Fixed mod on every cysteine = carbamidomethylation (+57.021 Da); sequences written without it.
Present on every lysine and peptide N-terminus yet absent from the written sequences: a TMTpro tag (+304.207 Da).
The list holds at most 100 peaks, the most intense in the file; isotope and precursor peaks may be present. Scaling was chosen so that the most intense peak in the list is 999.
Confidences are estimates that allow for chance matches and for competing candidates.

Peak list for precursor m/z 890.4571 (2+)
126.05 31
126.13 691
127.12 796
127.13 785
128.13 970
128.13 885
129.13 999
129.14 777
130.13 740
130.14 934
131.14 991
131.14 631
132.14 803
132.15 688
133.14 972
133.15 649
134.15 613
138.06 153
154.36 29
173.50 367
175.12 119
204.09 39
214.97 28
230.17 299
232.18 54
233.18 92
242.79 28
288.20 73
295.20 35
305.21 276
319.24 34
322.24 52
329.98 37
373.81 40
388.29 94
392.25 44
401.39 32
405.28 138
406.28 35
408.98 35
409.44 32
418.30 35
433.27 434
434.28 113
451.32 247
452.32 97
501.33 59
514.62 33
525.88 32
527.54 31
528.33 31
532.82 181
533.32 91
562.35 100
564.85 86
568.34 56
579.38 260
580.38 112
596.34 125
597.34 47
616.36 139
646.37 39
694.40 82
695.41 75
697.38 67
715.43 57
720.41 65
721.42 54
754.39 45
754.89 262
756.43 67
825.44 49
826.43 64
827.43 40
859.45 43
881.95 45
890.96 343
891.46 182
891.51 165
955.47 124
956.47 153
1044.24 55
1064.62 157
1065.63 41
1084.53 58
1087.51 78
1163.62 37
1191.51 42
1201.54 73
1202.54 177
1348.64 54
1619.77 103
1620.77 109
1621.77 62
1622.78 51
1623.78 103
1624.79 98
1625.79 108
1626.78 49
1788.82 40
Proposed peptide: QYTEEMDQK (99%)
Elemental formula: C64[13C]14H124N14[15N]4O26S
Calculated monoisotopic mass: 1778.9006 Da
Precursor mass error: -0.5 ppm
Share of listed intensity explained: 74%
Bonds covered: 8 of 8
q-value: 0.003
Precursor neutral mass: 1778.900 Da
Matched peaks: 451.32 [y1]; 579.38 [y2]; 694.40 [y3]; 825.44 [y4]; 433.27 [b1]; 596.34 [b2]; 697.38 [b3]; 826.43 [b4]; 955.47 [b5]; 1201.54 [b7]; 562.35 [y2-NH3]; 405.28 [a1]; 568.34 [a2]; 305.21 [cleaved tag]; 126.13 [tag reporter]; 127.12 [tag reporter]; 127.13 [tag reporter]; 128.13 [tag reporter]; 128.13 [tag reporter]; 129.13 [tag reporter]; 129.14 [tag reporter]; 130.13 [tag reporter]; 130.14 [tag reporter]; 131.14 [tag reporter]; 131.14 [tag reporter]; 132.14 [tag reporter]; 132.15 [tag reporter]; 133.14 [tag reporter]; 133.15 [tag reporter]; 134.15 [tag reporter]; 406.28 [a1 isotope]; 434.28 [b1 isotope]; 452.32 [y1 isotope]; 580.38 [y2 isotope]; 597.34 [b2 isotope]; 695.41 [y3 isotope]; 827.43 [b4 isotope]

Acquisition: The biological source of the sample is Rattus norvegicus. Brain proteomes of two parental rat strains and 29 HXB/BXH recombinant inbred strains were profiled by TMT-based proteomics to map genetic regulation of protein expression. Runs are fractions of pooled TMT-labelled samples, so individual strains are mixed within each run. Conditions of this sample: material: whole brain. Proteolysis: trypsin. The spectra come from Orbitrap Fusion, and fragmentation was by HCD.